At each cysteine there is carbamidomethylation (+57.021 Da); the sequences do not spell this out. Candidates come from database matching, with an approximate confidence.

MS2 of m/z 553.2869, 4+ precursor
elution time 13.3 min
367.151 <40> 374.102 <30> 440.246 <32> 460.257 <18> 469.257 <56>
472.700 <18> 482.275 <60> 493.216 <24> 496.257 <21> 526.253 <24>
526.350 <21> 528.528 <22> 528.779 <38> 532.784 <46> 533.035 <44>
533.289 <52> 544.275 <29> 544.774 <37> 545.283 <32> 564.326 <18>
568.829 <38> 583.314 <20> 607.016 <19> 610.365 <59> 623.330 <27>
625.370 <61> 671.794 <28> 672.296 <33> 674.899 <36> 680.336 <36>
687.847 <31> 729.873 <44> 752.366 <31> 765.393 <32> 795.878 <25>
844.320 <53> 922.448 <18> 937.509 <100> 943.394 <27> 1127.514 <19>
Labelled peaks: [(482.275, "y4"), (583.314, "y5 +T"), (937.509, "y9"), (469.257, "y9 2+"), (568.829, "y11 2+ +AK"), (625.370, "y12 2+ +L"), (674.899, "y13 2+ +V"), (607.016, "y17 3+"), (460.257, "y9-H2O 2+"), (374.102, "b3-H2O"), (844.320, "b7-H2O"), (943.394, "b8-H2O"), (472.700, "b8-NH3 2+"), (1127.514, "b10-H2O")]
Sequence: EDM(ox)ERGQVLAKPGSITPHTK
Reliability: probable
Monoisotopic mass: 2209.1161 Da | Precursor mass error: +1.1 ppm | Bond coverage: 7 of 19 | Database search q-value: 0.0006

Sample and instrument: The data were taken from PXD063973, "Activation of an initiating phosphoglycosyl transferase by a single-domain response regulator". The sample originates from Myxococcus xanthus DK 1622. Conditions of this sample: strain: DK1622 background; material: cells. The digesting enzyme was trypsin. Instrument: Orbitrap Exploris 480; fragmentation: HCD.